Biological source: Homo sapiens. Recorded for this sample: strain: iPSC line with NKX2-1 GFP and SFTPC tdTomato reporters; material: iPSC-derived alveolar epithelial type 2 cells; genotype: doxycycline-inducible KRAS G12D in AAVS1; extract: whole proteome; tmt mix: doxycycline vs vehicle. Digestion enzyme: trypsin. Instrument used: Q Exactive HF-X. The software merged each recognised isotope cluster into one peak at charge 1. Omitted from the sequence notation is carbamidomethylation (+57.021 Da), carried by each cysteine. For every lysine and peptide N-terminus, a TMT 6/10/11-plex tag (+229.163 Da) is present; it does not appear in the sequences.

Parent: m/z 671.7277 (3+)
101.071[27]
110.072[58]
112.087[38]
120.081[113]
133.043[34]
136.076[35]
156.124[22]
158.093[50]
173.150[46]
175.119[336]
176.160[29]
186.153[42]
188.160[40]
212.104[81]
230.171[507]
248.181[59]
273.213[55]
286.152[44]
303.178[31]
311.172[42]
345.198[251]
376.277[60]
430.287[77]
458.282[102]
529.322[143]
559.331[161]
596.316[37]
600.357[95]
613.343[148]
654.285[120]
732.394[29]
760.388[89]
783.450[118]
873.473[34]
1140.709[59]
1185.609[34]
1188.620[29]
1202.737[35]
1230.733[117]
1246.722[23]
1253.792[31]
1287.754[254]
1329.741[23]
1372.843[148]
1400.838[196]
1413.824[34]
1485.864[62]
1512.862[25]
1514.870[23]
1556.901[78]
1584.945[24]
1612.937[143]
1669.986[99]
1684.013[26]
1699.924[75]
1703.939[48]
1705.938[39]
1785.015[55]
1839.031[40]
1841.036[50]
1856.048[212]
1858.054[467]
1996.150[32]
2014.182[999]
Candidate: DLAACIKGLPNVQR
Chance of being right: 99%
Chemical formula: C82[13C]8H155N23[15N]2O24S
Matched intensity: 47%
Source protein: Isocitrate dehydrogenase [NADP] cytoplasmic (IDH1, O75874)
Position in protein: 375-388
Protein's organism: Homo sapiens
Precursor neutral mass: 2012.161 Da
Fragment assignments: imm Q 101.071; imm R-NH3 112.087; imm C(cam) 133.043; y1-NH3 158.093; y1 175.119; tag ion 230.171; y2-NH3 286.152; y2 303.178; int. PNV 311.172; b1 345.198; a2 430.287; b2 458.282; b3 529.322; y5-NH3 596.316; b4 600.357; y5 613.343; a5 732.394; b5 760.388; y7 783.450; b6 873.473; y8 1140.709; a7 1202.737; b7 1230.733; y9 1253.792; b8 1287.754; a9 1372.843; b9 1400.838; y10 1413.824